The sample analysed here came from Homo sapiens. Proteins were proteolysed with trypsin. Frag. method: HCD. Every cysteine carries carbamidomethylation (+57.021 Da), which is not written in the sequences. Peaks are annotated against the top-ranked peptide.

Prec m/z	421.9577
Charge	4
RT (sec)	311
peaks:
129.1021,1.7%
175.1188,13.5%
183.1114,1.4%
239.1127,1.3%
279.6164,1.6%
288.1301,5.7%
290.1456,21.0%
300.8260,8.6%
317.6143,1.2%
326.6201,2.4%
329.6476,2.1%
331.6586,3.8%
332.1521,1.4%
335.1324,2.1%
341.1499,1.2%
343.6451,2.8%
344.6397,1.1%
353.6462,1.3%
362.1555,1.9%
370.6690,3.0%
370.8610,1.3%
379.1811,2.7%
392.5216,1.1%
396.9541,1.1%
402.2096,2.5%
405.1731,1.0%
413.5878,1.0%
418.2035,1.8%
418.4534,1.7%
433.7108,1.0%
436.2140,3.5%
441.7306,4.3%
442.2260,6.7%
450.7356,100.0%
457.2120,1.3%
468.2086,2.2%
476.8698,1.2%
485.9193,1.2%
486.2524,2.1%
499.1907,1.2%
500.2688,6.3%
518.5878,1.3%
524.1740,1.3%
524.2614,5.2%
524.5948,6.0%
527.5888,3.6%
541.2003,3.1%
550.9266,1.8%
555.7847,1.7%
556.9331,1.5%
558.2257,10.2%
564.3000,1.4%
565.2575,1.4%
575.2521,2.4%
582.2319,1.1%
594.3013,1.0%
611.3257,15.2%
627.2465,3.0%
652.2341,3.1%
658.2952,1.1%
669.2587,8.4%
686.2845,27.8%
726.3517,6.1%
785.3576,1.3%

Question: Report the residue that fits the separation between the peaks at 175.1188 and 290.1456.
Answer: The step is 115.0268; aspartate (D) has residue mass 115.0269 and matches it.

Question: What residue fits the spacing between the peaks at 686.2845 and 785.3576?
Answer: The step is 99.0731; valine (V) has residue mass 99.0684 and matches it.

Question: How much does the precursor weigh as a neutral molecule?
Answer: First m/z − 1.00728, then × 4: 1683.802 Da.

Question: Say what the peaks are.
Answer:
175.1188 y(1)
290.1456 y(2)
405.1731 y(3)
402.2096 y(6)++
450.7356 y(7)++
300.8260 y(7)+++
500.2688 y(8)++
564.3000 y(9)++
485.9193 y(12)+++
524.2614 y(13)+++
558.2257 b(5)
279.6164 b(5)++
686.2845 b(6)
343.6451 b(6)++
785.3576 b(7)
441.7306 y(7)-H2O++
442.2260 y(7)-NH3++
555.7847 y(9)-NH3++
541.2003 b(5)-NH3
669.2587 b(6)-NH3
335.1324 b(6)-NH3++
457.2120 int(RGDQ)
611.3257 int(PNRKD)
726.3517 int(PNRKDD)
486.2524 y(12)+++ M+1
524.5948 y(13)+++ M+1

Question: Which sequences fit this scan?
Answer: NDRGDQVPNRKDDR
How sure: 0.99